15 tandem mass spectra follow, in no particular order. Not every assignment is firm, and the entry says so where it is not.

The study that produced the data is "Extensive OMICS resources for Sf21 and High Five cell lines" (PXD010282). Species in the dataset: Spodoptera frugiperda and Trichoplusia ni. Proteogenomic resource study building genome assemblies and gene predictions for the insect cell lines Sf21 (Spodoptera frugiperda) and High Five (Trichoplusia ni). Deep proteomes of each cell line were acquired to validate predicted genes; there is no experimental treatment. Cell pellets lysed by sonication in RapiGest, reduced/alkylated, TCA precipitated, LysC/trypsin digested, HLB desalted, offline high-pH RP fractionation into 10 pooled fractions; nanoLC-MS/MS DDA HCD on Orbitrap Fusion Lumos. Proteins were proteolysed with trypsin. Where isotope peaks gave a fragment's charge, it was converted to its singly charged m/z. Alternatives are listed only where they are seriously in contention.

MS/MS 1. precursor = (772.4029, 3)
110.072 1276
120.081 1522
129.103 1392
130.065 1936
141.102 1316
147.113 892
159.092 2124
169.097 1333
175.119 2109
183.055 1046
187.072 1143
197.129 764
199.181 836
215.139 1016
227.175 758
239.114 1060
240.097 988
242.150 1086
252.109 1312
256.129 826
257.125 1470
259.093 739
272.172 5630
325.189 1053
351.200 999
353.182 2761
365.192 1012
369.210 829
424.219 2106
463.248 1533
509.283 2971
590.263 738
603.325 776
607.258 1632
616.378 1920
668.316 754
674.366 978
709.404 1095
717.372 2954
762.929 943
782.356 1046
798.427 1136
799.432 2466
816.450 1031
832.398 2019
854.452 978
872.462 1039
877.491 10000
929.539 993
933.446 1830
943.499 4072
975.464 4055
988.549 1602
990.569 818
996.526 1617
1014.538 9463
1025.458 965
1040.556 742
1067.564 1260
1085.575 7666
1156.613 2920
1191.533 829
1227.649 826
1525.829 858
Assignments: 175.119: y1 | 272.172: y2 | 607.258: y5 | 975.464: y9 | 169.097: b2 | 603.325: b6 | 674.366: b7 | 872.462: b9 | 943.499: b10 | 1014.538: b11 | 1085.575: b12 | 1156.613: b13 | 1227.649: b14 | 798.427: b18++ | 509.283: y5-H3PO4 | 709.404: y7-H3PO4 | 877.491: y9-H3PO4 | 990.569: y10-H3PO4 | 854.452: b9-H2O | 463.248: b10-H2O++ | 996.526: b11-H2O | 1067.564: b12-H2O | 141.102: a2 | 256.129: int PAS | 110.072: immonium H
Candidate sequences:
1. APHSPIAPTAAAAALPASLPAS[Phospho]PR	95%

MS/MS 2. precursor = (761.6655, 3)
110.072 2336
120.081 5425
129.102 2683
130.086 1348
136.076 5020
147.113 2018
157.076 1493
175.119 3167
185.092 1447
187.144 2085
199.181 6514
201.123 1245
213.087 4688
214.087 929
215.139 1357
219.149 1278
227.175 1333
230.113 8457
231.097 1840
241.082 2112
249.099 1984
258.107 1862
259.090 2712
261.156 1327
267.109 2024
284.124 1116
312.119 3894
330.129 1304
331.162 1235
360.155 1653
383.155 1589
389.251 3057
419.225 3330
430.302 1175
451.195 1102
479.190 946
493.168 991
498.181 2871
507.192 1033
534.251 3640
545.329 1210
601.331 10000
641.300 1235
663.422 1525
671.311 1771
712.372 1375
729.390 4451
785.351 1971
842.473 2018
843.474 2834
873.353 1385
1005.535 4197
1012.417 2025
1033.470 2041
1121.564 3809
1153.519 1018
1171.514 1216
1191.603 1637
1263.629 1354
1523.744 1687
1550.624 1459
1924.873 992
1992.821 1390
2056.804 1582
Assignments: 147.113: y1 | 261.156: y3 | 419.225: y5 | 534.251: y6 | 671.311: y7 | 785.351: y8 | 1033.470: y10 | 1550.624: y15 | 2056.804: y19 | 227.175: b2 | 129.102: y1-H2O | 130.086: y1-NH3 | 1992.821: y19-CH4SO | 199.181: a2 | 360.155: int PDF | 507.192: int PDFM[Oxidation] | 110.072: immonium H | 120.081: immonium F
Candidate sequences:
1. IIPDFM[Oxidation]C[Carbamidomethyl]QGGDFTNHN[Deamidated]GTGGK	90%

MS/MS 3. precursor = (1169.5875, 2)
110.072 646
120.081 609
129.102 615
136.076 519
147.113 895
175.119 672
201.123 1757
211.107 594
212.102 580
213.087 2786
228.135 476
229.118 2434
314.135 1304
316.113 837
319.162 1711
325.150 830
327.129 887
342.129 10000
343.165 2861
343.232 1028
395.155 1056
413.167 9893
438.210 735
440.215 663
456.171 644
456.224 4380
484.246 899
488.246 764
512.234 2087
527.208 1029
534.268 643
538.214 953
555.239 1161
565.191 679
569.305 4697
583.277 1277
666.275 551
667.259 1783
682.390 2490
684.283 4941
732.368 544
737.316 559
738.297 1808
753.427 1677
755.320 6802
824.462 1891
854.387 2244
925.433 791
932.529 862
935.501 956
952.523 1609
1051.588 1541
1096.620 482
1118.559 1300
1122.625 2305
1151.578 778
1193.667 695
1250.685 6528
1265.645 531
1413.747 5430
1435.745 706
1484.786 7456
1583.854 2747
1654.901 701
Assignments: 147.113: y1 | 319.162: y3 | 456.224: y4 | 569.305: y5 | 682.390: y6 | 753.427: y7 | 824.462: y8 | 952.523: y9 | 1051.588: y10 | 1122.625: y11 | 1193.667: y12 | 1250.685: y13 | 1413.747: y14 | 1484.786: y15 | 1583.854: y16 | 1654.901: y17 | 229.118: b2 | 343.165: b3 | 440.215: b4 | 555.239: b5 | 684.283: b6 | 755.320: b7 | 854.387: b8 | 925.433: b9 | 129.102: y1-H2O | 438.210: y4-H2O | 935.501: y9-NH3 | 211.107: b2-H2O | 325.150: b3-H2O | 538.214: b5-NH3 | 666.275: b6-H2O | 667.259: b6-NH3 | 737.316: b7-H2O | 738.297: b7-NH3 | 201.123: a2 | 212.102: int NP | 213.087: int PD | 228.135: int IN | 316.113: int DEA | 327.129: int NPD | 342.129: int PDE | 413.167: int PDEA | 456.171: int NPDE | 512.234: int PDEAV | 110.072: immonium H | 136.076: immonium Y
Candidate sequences:
1. [Formyl]-SINPDEAVAYGAAVQAAILHGDK	85%

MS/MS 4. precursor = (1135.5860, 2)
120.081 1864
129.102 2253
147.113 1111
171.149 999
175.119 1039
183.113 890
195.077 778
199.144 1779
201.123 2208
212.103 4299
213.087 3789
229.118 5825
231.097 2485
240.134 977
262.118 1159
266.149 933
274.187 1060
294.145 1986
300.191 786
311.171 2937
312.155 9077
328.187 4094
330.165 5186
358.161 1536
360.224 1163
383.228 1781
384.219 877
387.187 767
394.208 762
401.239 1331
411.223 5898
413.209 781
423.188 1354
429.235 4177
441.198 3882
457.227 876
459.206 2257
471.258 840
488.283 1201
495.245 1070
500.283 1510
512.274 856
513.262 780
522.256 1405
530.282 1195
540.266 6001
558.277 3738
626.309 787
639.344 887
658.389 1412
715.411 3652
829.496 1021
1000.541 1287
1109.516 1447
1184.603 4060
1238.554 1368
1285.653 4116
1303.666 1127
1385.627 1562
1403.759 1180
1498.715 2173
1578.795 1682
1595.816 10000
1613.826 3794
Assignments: 147.113: y1 | 360.224: y3 | 488.283: y4 | 658.389: y6 | 715.411: y7 | 1000.541: y10 | 1303.666: y12 | 1613.826: y15 | 231.097: b2 | 330.165: b3 | 429.235: b4 | 558.277: b5 | 129.102: y1-H2O | 471.258: y4-NH3 | 1184.603: y11-H2O | 1285.653: y12-H2O | 1595.816: y15-H2O | 213.087: b2-H2O | 312.155: b3-H2O | 411.223: b4-H2O | 540.266: b5-H2O | 401.239: a4 | 530.282: a5 | 171.149: int VV-CO | 183.113: int TV-H2O | 199.144: int VV | 201.123: int TV | 212.103: int PN | 229.118: int VE | 300.191: int TVV | 311.171: int VPN | 328.187: int VVE
Candidate sequences:
1. ETVVEVPNVTW[Oxidation]GDIGGLQNVK	70%

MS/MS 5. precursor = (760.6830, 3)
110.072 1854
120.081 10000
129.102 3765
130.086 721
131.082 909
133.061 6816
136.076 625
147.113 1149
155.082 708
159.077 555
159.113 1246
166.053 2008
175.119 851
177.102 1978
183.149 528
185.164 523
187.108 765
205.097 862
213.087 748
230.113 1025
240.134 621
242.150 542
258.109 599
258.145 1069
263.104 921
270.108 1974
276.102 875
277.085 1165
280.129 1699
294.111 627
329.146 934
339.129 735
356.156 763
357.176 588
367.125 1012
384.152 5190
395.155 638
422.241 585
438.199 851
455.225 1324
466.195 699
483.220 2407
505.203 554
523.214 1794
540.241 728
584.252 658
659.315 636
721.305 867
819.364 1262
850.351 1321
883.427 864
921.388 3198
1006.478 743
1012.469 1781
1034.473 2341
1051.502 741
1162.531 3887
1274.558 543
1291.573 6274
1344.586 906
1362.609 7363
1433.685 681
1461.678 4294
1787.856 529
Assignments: 133.061: y1 | 280.129: y2 | 819.364: y8 | 187.108: b2 | 584.252: b5 | 721.305: b6 | 850.351: b7 | 921.388: b8 | 1034.473: b9 | 1162.531: b10 | 1291.573: b11 | 1362.609: b12 | 1461.678: b13 | 263.104: y2-NH3 | 1274.558: b11-NH3 | 159.113: a2 | 1006.478: a9 | 1433.685: a13 | 155.082: int PG | 177.102: int GF-CO | 205.097: int GF | 230.113: int QE-CO | 242.150: int LQ | 258.109: int QE | 270.108: int PGD | 329.146: int QEA | 384.152: int PGDN | 483.220: int PGDNV | 540.241: int PGDNVG | 110.072: immonium H | 120.081: immonium F
Candidate sequences:
1. SVEMHHEALQEAVPGDNVGFN	99%

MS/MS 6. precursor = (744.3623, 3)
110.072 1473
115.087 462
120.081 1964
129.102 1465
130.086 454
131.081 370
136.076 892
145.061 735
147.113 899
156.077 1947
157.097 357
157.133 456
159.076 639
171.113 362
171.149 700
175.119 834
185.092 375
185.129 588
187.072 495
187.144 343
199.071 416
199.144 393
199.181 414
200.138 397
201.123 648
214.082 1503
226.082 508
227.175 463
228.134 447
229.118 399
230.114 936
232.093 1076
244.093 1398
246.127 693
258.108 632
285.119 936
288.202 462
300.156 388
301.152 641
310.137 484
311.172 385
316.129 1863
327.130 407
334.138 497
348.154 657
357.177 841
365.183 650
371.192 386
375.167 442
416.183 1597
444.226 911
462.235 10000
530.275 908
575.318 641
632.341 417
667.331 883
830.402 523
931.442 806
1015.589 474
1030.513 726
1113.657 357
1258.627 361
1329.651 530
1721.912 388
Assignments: 156.077: y1 | 530.275: y4 | 667.331: y5 | 830.402: y6 | 931.442: y7 | 1030.513: y8 | 1258.627: y10 | 1329.651: y11 | 145.061: b2 | 232.093: b3 | 214.082: b3-H2O | 285.119: b4-H2O | 230.114: int SAA | 258.108: int AAD | 300.156: int IAD | 301.152: int TQA | 371.192: int AIAD | 110.072: immonium H | 120.081: immonium F | 136.076: immonium Y
Candidate sequences:
1. SGSAADTQAIADIVTYHLNFH	99%

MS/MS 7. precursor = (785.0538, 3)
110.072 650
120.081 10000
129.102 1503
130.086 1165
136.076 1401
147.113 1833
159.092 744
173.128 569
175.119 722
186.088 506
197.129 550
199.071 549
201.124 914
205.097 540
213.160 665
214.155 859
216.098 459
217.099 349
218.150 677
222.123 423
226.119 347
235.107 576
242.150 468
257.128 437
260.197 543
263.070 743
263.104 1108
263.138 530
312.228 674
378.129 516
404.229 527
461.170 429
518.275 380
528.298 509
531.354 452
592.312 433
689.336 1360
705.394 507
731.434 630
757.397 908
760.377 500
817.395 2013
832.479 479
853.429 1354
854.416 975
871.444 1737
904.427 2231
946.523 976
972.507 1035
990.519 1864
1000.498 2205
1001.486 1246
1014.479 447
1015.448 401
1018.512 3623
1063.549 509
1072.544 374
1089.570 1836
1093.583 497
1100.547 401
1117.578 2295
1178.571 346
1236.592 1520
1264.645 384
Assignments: 147.113: y1 | 218.150: y2 | 404.229: y3 | 518.275: y4 | 689.336: y6 | 760.377: y7 | 817.395: y8 | 904.427: y9 | 242.150: b2 | 757.397: b6 | 871.444: b7 | 1018.512: b8 | 1117.578: b9 | 1264.645: b10 | 129.102: y1-H2O | 130.086: y1-NH3 | 201.124: y2-NH3 | 1014.479: y10-H2O | 528.298: b4-NH3 | 853.429: b7-H2O | 854.416: b7-NH3 | 1000.498: b8-H2O | 1001.486: b8-NH3 | 1100.547: b9-NH3 | 214.155: a2 | 990.519: a8 | 186.088: int GQ | 205.097: int FG | 216.098: int QS | 120.081: immonium F | 159.092: immonium W
Candidate sequences:
1. QLFRPDNFVFGQSGAGNNWAK	60%
2. QIFRPDNFVFGQSGAGNNWAK	35%
These differ only by I and L, which have the same mass.

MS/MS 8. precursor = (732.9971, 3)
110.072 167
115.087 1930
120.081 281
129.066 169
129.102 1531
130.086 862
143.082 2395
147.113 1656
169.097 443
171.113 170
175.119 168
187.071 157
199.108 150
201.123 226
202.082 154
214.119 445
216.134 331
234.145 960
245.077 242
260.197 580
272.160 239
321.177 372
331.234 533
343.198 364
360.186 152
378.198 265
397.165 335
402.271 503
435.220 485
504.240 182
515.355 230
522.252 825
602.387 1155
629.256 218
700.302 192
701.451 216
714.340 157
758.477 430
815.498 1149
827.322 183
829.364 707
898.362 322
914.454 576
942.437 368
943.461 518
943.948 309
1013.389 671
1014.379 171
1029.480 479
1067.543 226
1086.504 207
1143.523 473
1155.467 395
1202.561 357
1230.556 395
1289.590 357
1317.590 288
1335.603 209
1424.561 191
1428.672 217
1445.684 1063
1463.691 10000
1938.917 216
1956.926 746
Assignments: 147.113: y1 | 260.197: y2 | 331.234: y3 | 402.271: y4 | 515.355: y5 | 602.387: y6 | 701.451: y7 | 758.477: y8 | 815.498: y9 | 143.082: b2 | 214.119: b3 | 898.362: b18++ | 129.102: y1-H2O | 130.086: y1-NH3 | 1956.926: y20-H3PO4 | 1155.467: b12-H3PO4 | 115.087: a2 | 272.160: int SLA | 343.198: int SLAA
Candidate sequences:
1. AAAGGQRDDS[Phospho]EDEGGVSLAAIK	90%

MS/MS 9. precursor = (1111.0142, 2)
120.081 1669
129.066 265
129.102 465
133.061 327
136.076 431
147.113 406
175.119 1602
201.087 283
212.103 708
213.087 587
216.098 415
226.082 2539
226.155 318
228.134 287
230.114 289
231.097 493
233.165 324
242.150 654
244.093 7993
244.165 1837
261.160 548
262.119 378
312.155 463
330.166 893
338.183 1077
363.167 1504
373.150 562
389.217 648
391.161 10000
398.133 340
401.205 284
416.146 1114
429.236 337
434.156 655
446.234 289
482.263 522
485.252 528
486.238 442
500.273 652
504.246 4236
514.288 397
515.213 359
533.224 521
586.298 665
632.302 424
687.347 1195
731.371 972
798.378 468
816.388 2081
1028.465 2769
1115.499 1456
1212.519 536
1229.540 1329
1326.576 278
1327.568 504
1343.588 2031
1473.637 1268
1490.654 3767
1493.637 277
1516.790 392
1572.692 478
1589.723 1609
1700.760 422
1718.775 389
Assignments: 175.119: y1 | 338.183: y2 | 485.252: y3 | 586.298: y4 | 687.347: y5 | 816.388: y6 | 1028.465: y8 | 1115.499: y9 | 1229.540: y10 | 1343.588: y11 | 1490.654: y12 | 1589.723: y13 | 244.093: b2 | 391.161: b3 | 504.246: b4 | 632.302: b5 | 731.371: b6 | 798.378: y6-H2O | 1212.519: y10-NH3 | 1473.637: y12-NH3 | 1572.692: y13-NH3 | 1700.760: y14-NH3 | 226.082: b2-H2O | 373.150: b3-H2O | 486.238: b4-H2O | 1718.775: b15-H2O | 216.098: a2 | 363.167: a3 | 213.087: int PD | 228.134: int QV | 231.097: int ET | 233.165: int FL-CO | 242.150: int LQ | 261.160: int FL | 262.119: int FN | 389.217: int QFL | 120.081: immonium F | 136.076: immonium Y
Candidate sequences:
1. [Formyl]-SQFLQVFNNSPDETTFYR	90%

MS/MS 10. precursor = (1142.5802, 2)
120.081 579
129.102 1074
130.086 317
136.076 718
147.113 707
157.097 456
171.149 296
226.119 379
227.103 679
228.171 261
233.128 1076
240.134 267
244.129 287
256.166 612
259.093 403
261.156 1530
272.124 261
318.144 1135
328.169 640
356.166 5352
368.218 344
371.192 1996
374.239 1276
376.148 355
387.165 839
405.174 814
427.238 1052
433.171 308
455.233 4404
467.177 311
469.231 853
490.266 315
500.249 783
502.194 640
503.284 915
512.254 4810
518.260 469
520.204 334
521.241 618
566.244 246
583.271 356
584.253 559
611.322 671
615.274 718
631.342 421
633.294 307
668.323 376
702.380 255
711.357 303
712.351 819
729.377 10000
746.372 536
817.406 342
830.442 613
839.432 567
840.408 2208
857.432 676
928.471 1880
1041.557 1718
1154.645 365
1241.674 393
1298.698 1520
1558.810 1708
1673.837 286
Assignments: 147.113: y1 | 261.156: y2 | 374.239: y3 | 503.284: y4 | 729.377: y6 | 857.432: y7 | 928.471: y8 | 1041.557: y9 | 1154.645: y10 | 1241.674: y11 | 1298.698: y12 | 1558.810: y14 | 1673.837: y15 | 356.166: b3 | 455.233: b4 | 512.254: b5 | 611.322: b6 | 129.102: y1-H2O | 130.086: y1-NH3 | 244.129: y2-NH3 | 712.351: y6-NH3 | 839.432: y7-H2O | 840.408: y7-NH3 | 328.169: a3 | 427.238: a4 | 157.097: int VG | 226.119: int QP | 227.103: int PE | 256.166: int VVG | 259.093: int EE | 272.124: int GVD | 318.144: int PYG | 371.192: int VGVD | 376.148: int DPY | 405.174: int PYGS | 433.171: int DPYG | 469.231: int PEEL | 518.260: int PYGSI | 583.271: int PEELN | 631.342: int PYGSIL | 136.076: immonium Y
Candidate sequences:
1. C[Pyro-carbamidomethyl]IVVGVDPYGSILAQPEELNK	70%

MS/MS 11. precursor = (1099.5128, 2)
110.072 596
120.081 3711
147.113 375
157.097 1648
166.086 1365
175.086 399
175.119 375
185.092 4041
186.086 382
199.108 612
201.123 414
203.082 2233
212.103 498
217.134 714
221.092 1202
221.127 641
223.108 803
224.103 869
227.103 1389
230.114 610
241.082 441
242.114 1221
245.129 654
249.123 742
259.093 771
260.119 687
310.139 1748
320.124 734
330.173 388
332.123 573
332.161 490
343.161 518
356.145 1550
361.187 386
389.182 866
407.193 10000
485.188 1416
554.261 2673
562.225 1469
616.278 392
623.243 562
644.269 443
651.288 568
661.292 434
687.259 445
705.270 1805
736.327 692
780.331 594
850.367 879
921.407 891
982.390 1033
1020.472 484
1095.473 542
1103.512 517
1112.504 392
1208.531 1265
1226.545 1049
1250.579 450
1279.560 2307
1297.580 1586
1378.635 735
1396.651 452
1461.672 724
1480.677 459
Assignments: 166.086: y1 | 223.108: y2 | 310.139: y3 | 407.193: y4 | 554.261: y5 | 230.114: b2 | 1112.504: b10 | 1226.545: b11 | 1297.580: b12 | 1396.651: b13 | 389.182: y4-H2O | 212.103: b2-H2O | 651.288: b6-NH3 | 780.331: b7-NH3 | 982.390: b9-NH3 | 1095.473: b10-NH3 | 1208.531: b11-H2O | 1279.560: b12-H2O | 1378.635: b13-H2O | 1480.677: b14-NH3 | 157.097: int PS-CO | 185.092: int PS | 186.086: int NA | 201.123: int VT | 217.134: int FP-CO | 221.127: int TF-CO | 224.103: int PSG-H2O | 242.114: int PSG | 245.129: int FP | 249.123: int TF | 332.161: int FPS | 343.161: int DIN | 623.243: int PGHESD | 110.072: immonium H | 120.081: immonium F
Candidate sequences:
1. QTFPGHESDINAVTFFPSGF	99%

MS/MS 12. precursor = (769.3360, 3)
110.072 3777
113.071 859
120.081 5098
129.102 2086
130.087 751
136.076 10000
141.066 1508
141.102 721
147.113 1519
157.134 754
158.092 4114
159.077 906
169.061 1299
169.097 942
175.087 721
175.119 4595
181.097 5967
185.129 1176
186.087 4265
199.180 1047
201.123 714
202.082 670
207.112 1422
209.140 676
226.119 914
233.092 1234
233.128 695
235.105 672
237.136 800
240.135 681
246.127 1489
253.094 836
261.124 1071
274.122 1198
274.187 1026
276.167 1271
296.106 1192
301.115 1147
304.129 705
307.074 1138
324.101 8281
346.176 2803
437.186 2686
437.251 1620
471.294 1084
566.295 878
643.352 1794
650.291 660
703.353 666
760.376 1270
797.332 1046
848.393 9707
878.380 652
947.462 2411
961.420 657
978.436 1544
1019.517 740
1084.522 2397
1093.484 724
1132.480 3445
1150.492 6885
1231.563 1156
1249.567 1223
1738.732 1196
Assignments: 175.119: y1 | 276.167: y2 | 848.393: y7 | 947.462: y8 | 1084.522: y9 | 186.087: b2 | 301.115: b3 | 169.061: b2-NH3 | 158.092: a2 | 110.072: immonium H | 120.081: immonium F
Candidate sequences:
1. NADFDGDEMNLHVPQSMETR	90%

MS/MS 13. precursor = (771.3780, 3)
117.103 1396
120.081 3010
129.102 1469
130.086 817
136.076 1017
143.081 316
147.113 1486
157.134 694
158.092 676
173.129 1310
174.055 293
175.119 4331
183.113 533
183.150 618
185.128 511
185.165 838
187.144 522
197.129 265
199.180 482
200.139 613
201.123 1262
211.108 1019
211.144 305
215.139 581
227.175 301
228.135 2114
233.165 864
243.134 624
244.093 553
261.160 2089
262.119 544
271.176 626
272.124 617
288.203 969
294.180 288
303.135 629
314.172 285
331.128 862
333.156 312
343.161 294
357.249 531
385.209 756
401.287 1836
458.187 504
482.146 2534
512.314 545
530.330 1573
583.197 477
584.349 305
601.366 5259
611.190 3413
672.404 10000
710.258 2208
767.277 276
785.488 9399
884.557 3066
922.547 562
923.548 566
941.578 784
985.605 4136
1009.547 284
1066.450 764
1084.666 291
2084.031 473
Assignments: 175.119: y1 | 288.203: y2 | 401.287: y3 | 530.330: y4 | 601.366: y5 | 672.404: y6 | 785.488: y7 | 884.557: y8 | 985.605: y9 | 1084.666: y10 | 228.135: b2 | 343.161: b3 | 482.146: b4 | 611.190: b5 | 710.258: b6 | 767.277: b7 | 158.092: y1-NH3 | 271.176: y2-NH3 | 512.314: y4-H2O | 211.108: b2-NH3 | 200.139: a2 | 583.197: a5 | 143.081: int AA | 157.134: int LA-CO | 173.129: int VT-CO | 183.113: int VT-H2O | 185.128: int LA | 199.180: int LL-CO | 201.123: int VT | 215.139: int EL-CO | 227.175: int LL | 243.134: int EL | 244.093: int QD | 272.124: int VGD | 314.172: int AEL | 385.209: int LAAE
Candidate sequences:
1. VQDDEVGDGTTSVTVLAAELLR plus an aluminium ion in place of three protons (+23.958 Da), site not determined	90%

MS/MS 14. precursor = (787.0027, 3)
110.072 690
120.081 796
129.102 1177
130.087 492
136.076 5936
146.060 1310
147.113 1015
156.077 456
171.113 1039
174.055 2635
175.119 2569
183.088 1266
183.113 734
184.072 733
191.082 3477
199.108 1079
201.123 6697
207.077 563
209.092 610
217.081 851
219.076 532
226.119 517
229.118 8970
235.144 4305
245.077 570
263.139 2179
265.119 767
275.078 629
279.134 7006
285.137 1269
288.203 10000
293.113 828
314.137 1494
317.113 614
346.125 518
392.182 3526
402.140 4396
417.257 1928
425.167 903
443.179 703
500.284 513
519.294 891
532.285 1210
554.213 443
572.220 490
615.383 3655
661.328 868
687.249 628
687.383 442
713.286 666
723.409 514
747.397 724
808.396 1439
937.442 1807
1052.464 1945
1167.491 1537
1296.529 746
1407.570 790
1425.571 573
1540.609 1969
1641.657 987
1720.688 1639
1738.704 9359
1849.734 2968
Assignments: 147.113: y1 | 417.257: y3 | 532.285: y4 | 661.328: y5 | 808.396: y6 | 937.442: y7 | 1052.464: y8 | 1167.491: y9 | 1296.529: y10 | 1425.571: y11 | 713.286: y11++ | 1540.609: y12 | 1641.657: y13 | 1738.704: y14 | 229.118: b2 | 392.182: b3 | 129.102: y1-H2O | 130.087: y1-NH3 | 1407.570: y11-H2O | 1720.688: y14-H2O | 1849.734: y15-H2O | 201.123: a2 | 171.113: int PT-CO | 199.108: int PT | 217.081: int TD | 235.144: int YV-CO | 245.077: int DE | 263.139: int YV | 265.119: int EY-CO | 293.113: int EY | 314.137: int PTD | 346.125: int TDE | 443.179: int EPTD | 572.220: int PTDEE | 687.249: int PTDEED | 120.081: immonium F | 136.076: immonium Y
Candidate sequences:
1. VEYVEPTDEEDDEFEDRNK via the M+1 peak	99%

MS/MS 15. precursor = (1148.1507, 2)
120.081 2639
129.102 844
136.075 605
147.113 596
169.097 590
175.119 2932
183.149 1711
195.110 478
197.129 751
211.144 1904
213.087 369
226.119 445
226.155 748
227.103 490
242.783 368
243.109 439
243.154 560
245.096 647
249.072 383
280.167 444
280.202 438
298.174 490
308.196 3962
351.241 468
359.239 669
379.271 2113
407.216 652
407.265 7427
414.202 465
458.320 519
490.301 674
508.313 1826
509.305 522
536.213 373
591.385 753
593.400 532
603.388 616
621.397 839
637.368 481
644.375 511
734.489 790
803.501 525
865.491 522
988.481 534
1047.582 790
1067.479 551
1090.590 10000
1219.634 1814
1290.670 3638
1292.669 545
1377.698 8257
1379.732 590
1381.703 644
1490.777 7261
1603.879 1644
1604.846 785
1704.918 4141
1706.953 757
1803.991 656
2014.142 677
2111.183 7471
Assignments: 175.119: y1 | 359.239: y3 | 1090.590: y9 | 1219.634: y10 | 1290.670: y11 | 1377.698: y12 | 1490.777: y13 | 1603.879: y14 | 1704.918: y15 | 1803.991: y16 | 2014.142: y18 | 2111.183: y19 | 591.385: b6 | 1047.582: y19-NH3++ | 169.097: int AP | 183.149: int PL-CO | 211.144: int PL | 308.196: int PPL | 407.265: int PPLV | 508.313: int PPLVT | 621.397: int PPLVTL | 136.075: immonium Y
Candidate sequences:
1. LAPPLVTLLSAEP[Oxidation]EVQYVALR	40%